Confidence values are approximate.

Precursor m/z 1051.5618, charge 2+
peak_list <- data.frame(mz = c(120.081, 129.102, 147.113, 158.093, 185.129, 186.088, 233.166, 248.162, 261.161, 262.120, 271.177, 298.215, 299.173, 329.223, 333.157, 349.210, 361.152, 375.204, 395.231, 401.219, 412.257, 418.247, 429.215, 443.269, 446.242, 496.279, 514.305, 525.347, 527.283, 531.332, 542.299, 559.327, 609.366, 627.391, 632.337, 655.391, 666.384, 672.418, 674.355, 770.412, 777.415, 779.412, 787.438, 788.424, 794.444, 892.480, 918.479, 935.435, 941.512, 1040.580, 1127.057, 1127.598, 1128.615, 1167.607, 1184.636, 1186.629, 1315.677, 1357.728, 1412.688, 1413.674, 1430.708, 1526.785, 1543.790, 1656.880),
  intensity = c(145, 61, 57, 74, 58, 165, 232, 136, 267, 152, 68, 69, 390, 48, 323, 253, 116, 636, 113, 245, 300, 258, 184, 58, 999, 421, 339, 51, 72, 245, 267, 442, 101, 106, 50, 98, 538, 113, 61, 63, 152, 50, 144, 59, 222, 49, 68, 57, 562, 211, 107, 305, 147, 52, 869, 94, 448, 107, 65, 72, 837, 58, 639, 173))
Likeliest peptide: LFNALLDMGSVFQGLFTTK - confident
Formula: C98H152N22O27S | Matched intensity: 82% | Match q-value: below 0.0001 | From protein: Glycolate oxidase iron-sulfur subunit (DVU_3028, Q726S8) | Residues: 113-131 | Observed mass: 2101.109 Da | Stretches of unproven order: L1-F2, G9-S10
Fragment matches:
147.113 y1
248.162 y2
349.210 y3
496.279 y4
609.366 y5
666.384 y6
794.444 y7
941.512 y8
1040.580 y9
1184.636 y11
1315.677 y12
1430.708 y13
1543.790 y14
1656.880 y15
261.161 b2
375.204 b3
446.242 b4
559.327 b5
787.438 b7
918.479 b8
129.102 y1-H2O
777.415 y7-NH3
1167.607 y11-NH3
1412.688 y13-H2O
1413.674 y13-NH3
429.215 b4-NH3
542.299 b5-NH3
770.412 b7-NH3
233.166 a2
418.247 a4
531.332 a5
158.093 internal-NA-CO
185.129 internal-AL
186.088 internal-NA
262.120 internal-FN
298.215 internal-ALL
299.173 internal-NAL
333.157 internal-FNA
412.257 internal-NALL
120.081 imm F

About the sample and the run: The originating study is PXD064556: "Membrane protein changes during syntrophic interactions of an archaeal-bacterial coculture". The study's record names Nitratidesulfovibrio vulgaris str. Hildenborough and Methanococcus maripaludis S2. enzyme=trypsin. The mass spectrometer used was Orbitrap Exploris 480, with HCD as the fragmentation method.